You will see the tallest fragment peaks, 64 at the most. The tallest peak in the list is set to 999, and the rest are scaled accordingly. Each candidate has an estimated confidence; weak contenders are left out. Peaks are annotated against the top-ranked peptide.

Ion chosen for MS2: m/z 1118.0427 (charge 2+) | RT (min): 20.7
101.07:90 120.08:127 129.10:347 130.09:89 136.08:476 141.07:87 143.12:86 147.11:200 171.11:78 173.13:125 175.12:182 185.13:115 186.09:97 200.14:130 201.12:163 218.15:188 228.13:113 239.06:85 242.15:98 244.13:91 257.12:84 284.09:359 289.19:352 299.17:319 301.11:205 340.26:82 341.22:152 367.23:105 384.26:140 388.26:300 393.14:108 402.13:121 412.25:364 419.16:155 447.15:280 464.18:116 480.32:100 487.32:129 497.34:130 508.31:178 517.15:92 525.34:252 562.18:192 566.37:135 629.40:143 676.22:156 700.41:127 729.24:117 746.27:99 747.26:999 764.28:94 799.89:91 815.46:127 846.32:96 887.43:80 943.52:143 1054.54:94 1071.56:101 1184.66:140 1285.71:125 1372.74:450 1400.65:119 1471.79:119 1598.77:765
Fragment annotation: y1 +K at 147.11, y2 +A at 218.15, y3 +A at 289.19, y4 +V at 388.26, y5 +V at 487.32, y7 +AA at 629.40, y9 +AD at 815.46, y10 +Q at 943.52, y11 +Q at 1071.56, y12 +L at 1184.66, y13 +T at 1285.71, y14 +S at 1372.74, y15 +V at 1471.79, b1 +(cam)-Q at 186.09, b2 +D at 301.11, b3 +Y at 464.18, b6 +DNA at 764.28, y1-H2O at 129.10, y1-NH3 at 130.09, y2-H2O at 200.14, y2-NH3 at 201.12, y11-NH3 at 1054.54, b2-NH3 at 284.09, b3-NH3 at 447.15, b4-NH3 at 562.18, b5-NH3 at 676.22, b6-H2O at 746.27, b6-NH3 at 747.26, b7-NH3 at 846.32, int AV-CO at 143.12, int AV at 171.11, int LQ at 242.15, int QQ at 257.12, int AAVV at 341.22, int YDN at 393.14, immonium Q at 101.07, immonium Y at 136.08
Sequence: (cam)-QDYDNAVSTLQQADAAVVAAK
Posterior probability: 20%
Other possibilities: QD(cam)YDNAVSTLQQADAAVVAAK (confidence 20%); something unlisted (confidence 60%)
The site of the modification is ambiguous.

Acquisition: Protease for the digest: trypsin. Fragment spectra were generated by HCD and measured on Q Exactive HF.